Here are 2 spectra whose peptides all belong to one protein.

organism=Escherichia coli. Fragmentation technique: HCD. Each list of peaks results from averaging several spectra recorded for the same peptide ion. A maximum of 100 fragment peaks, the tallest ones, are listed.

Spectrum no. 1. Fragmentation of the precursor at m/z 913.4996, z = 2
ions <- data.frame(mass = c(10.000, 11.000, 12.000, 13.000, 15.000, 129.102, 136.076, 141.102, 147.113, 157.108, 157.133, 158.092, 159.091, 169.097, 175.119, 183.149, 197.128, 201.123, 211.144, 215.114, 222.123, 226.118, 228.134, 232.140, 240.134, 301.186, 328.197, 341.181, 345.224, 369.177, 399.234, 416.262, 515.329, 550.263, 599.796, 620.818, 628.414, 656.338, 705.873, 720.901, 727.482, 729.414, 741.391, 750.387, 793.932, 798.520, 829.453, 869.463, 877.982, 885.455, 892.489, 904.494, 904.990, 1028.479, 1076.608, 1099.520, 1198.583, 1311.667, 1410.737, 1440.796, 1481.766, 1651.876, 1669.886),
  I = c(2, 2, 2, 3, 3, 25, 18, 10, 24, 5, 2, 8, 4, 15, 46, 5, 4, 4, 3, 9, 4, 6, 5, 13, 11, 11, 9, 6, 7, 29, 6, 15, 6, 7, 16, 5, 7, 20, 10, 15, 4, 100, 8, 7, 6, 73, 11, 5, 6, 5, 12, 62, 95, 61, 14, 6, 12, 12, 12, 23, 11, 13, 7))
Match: APAEPQRYDAVLVAIGR
Assignment confidence: 99%
Labelled peaks:
y1 175.12
y2 232.14
y3 345.22
y4 416.26
y5 515.33
y6 628.41
y7 727.48
y8 798.52
y10 1076.61
y13++ 729.41
y14++ 793.93
y15++ 829.45
y16++ 877.98
b2 169.10
b3 240.13
b4 369.18
b7 750.39
b9 1028.48
b10 1099.52
b10++ 550.26
b11 1198.58
b11++ 599.80
b12 1311.67
b12++ 656.34
b13 1410.74
b13++ 705.87
b14 1481.77
b14++ 741.39
b16 1651.88
y1-H2O 157.11
y1-NH3 158.09
y2-NH3 215.11
y3-NH3 328.20
y4-NH3 399.23
y13-NH3 1440.80
y13-NH3++ 720.90
y16-NH3++ 869.46
b3-H2O 222.12
a2 141.10
a4 341.18
p-H2O++ 904.49
p-NH3++ 904.99
internal-PQ 226.12
Imm-Y 136.08

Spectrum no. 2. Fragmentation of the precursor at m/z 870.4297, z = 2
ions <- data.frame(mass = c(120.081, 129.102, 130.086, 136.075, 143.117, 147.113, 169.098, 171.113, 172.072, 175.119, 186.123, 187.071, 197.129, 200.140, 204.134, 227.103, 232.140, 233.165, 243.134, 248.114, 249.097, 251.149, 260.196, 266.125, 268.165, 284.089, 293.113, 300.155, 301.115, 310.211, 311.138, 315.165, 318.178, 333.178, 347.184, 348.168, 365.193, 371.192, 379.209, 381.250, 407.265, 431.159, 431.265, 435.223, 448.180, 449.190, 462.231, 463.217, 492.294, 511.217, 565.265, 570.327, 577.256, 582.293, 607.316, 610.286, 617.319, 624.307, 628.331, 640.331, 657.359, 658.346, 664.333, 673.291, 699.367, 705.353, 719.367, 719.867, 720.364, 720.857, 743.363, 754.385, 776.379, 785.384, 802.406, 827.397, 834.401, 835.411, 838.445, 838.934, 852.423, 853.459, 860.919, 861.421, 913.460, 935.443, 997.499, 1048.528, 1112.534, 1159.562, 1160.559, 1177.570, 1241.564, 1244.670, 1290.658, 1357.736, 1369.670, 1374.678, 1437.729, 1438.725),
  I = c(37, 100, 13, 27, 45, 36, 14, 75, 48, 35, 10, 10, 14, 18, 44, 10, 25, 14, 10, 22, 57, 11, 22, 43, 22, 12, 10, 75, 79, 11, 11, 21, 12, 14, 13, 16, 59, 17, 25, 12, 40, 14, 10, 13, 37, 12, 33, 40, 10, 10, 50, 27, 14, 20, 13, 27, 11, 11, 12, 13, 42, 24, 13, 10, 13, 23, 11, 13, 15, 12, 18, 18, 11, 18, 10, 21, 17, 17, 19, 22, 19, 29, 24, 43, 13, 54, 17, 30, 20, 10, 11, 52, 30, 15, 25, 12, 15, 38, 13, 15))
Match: AVEAKEDGIYVTMEGK
Assignment confidence: 99%
Labelled peaks:
y1 147.11
y2 204.13
y3 333.18
y5 565.27
y6 664.33
y7 827.40
y9 997.50
y10 1112.53
y11 1241.56
y12 1369.67
y13++ 720.86
y14++ 785.38
b2 171.11
b3 300.16
b4 371.19
b6 628.33
b7 743.36
b9 913.46
y1-H2O 129.10
y1-NH3 130.09
y2-H2O 186.12
y3-H2O 315.17
y8-NH3++ 462.23
y14-H2O++ 776.38
a2 143.12
p-H2O++ 861.42
Imm-Y 136.08

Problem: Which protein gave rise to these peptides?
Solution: Dihydrolipoyl dehydrogenase (lpdA, P0A9P0).

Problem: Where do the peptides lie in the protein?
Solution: AVEAKEDGIYVTMEGK (240-255), APAEPQRYDAVLVAIGR (257-273).

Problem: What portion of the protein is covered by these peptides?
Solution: That is 33 of 474 residues, so 7%.